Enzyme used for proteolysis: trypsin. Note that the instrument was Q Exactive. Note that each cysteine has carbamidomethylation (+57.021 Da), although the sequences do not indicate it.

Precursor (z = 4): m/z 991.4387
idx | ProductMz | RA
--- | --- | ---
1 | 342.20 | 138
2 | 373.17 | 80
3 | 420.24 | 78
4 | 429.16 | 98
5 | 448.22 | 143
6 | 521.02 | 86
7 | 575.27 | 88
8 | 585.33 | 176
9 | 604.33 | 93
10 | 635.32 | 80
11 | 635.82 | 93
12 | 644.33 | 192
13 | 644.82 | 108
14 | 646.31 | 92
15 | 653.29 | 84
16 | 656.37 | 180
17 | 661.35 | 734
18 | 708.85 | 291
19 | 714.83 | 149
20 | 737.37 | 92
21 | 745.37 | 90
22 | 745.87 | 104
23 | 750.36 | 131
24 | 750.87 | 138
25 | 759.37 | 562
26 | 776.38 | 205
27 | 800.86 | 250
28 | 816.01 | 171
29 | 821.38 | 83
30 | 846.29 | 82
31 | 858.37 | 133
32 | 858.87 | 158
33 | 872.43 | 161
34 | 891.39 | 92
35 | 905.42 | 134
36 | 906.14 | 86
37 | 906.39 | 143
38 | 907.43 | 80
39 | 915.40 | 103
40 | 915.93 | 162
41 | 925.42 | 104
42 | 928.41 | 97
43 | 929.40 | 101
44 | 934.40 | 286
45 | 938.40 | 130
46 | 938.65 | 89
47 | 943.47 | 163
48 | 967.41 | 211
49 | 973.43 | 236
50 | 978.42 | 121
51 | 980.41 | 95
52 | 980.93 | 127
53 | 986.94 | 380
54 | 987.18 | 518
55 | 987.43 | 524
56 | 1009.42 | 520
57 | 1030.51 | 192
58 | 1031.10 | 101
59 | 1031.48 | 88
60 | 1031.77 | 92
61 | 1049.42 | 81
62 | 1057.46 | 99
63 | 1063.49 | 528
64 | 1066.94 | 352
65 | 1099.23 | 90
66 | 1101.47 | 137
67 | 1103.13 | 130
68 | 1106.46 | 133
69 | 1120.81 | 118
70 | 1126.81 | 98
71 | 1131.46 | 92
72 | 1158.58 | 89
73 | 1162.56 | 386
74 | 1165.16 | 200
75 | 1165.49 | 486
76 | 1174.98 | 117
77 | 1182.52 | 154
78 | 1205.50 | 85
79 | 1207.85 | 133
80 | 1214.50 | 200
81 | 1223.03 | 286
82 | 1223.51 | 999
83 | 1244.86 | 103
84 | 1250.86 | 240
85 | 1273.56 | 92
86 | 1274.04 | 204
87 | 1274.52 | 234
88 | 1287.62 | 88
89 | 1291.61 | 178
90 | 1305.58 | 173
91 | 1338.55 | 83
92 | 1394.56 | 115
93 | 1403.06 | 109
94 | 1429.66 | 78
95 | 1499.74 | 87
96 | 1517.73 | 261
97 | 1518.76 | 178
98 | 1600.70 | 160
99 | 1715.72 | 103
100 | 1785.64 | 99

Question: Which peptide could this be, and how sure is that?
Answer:
1. VIEKDASEASKEETPSEN[Deamidated]GMNN[Deamidated]GDHEVASEDGPSSVSK	0.98

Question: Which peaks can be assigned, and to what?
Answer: b3 at 342.20 | int(EKD) at 373.17 | y4 at 420.24 | int(PSEN[Deamidated]) at 429.16 | b5 at 585.33 | y6 at 604.33 | b12-H2O^2 at 635.32 | b12-NH3^2 at 635.82 | b12^2 at 644.33 | y13^2 at 646.31 | b6 at 656.37 | y7 at 661.35 | b13^2 at 708.85 | y14^2 at 714.83 | b14-H2O^2 at 750.36 | b14-NH3^2 at 750.87 | b14^2 at 759.37 | y8 at 776.38 | y16^2 at 800.86 | y24^3 at 816.01 | y17^2 at 858.37 | y17^2 isotope at 858.87 | b8 at 872.43 | b25^3 at 891.39 | y9 at 905.42 | y35^4 at 906.14 | y18-H2O^2 at 906.39 | b17-NH3^2 at 907.43 | y18^2 at 915.40 | b17^2 at 915.93 | b26^3 at 934.40 | y36^4 at 938.40 | y36^4 isotope at 938.65 | b9 at 943.47 | b27^3 at 967.41 | b18^2 at 973.43 | y28^3 at 978.42 | y19^2 at 980.93 | precursor-H2O^4 at 986.94 | precursor-NH3^4 at 987.18 | precursor-NH3^4 isotope at 987.43 | y20^2 at 1009.42 | b10 at 1030.51 | y30^3 at 1031.10 | y11 at 1063.49 | y21^2 at 1066.94 | b31^3 at 1101.47 | y32^3 at 1103.13 | y33^3 at 1126.81 | y22^2 at 1131.46 | b11 at 1158.58 | y12 at 1162.56 | y34^3 at 1165.16 | y34^3 isotope at 1165.49 | y23^2 at 1174.98 | y35^3 at 1207.85 | y24-H2O^2 at 1214.50 | y24^2 at 1223.51 | y36^3 at 1250.86 | y25^2 at 1274.04 | y13 at 1291.61 | y26^2 at 1338.55 | y27-NH3^2 at 1394.56 | y27^2 at 1403.06 | b14-H2O at 1499.74 | b14 at 1517.73 | y16 at 1600.70 | y17 at 1715.72